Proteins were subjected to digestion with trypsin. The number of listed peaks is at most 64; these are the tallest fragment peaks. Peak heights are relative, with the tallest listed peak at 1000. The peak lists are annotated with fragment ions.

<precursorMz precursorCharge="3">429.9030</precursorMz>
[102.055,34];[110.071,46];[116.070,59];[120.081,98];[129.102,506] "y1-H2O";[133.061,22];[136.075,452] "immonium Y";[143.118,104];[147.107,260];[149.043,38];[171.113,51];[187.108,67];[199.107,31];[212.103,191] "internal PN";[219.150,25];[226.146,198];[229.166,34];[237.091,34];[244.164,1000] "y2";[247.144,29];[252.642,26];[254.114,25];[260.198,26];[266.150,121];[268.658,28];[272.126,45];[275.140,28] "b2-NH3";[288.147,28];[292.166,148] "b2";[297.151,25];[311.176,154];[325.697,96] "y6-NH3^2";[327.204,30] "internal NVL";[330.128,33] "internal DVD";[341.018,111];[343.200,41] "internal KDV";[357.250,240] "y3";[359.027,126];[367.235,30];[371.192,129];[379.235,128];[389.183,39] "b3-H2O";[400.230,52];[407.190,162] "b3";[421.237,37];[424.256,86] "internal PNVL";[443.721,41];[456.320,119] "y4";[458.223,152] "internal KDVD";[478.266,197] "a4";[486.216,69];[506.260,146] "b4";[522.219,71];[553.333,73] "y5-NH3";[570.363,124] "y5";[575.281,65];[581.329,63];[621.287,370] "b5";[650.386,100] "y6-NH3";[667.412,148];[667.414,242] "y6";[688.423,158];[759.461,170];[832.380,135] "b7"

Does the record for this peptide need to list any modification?
None.

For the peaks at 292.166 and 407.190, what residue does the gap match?
Gap 115.024: aspartate (D), residue mass 115.027.

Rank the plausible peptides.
{"YKDVDPNVLPK": 0.99}